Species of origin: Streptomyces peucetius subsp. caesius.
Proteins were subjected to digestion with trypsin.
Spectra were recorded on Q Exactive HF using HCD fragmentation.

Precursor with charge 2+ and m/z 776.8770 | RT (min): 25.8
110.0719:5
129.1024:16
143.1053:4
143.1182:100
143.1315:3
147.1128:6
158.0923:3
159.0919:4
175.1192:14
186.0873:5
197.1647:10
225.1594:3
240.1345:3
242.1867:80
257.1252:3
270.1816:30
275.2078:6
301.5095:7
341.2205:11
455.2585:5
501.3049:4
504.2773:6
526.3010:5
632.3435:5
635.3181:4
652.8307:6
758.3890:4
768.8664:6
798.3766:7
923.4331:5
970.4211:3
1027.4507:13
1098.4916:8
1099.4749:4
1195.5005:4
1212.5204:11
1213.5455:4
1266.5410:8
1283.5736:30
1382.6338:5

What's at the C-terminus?
Lysine (K).

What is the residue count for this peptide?
15 residues long.

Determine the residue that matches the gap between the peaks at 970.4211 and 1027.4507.
The gap equals 57.0296 and corresponds to glycine (G), which has a residue mass of 57.0215.

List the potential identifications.
  (+57.02)-IVANAGGDYMGGDKK - good

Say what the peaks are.
143.1182 [a1+], 242.1867 [a2+], 1283.5736 [y13+], 270.1816 [b2+], 129.1024 [y1-H2O+], 1027.4507 [y10+], 341.2205 [b3+], 1212.5204 [y12+], 1266.5410 [y13-NH3+], 1098.4916 [y11+], 798.3766 [y7+], 147.1128 [y1+], 504.2773 [y5+], 275.2078 [y2+], 526.3010 [b5+], 1382.6338 [y14+], 455.2585 [b4+], 186.0873 [internal-AN], 635.3181 [y6+], 1195.5005 [y12-NH3+], 970.4211 [y9+], 257.1252 [internal-ANA], 158.0923 [internal-AN-CO]

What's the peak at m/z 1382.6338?
At m/z 1382.6338 the ion is y14+, which denotes the last 14 residues (VANAGGDYMGGDKK), charge 1+.

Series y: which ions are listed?
y1, y2, y5, y6, y7, y9, y10, y11, y12, y13 and y14.

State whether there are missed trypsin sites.
The missed-cleavage count is 1, with no cut after K14.

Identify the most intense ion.
Ion a1+ is the peak at m/z 143.1182: the first residue (I), charge 1+, minus CO.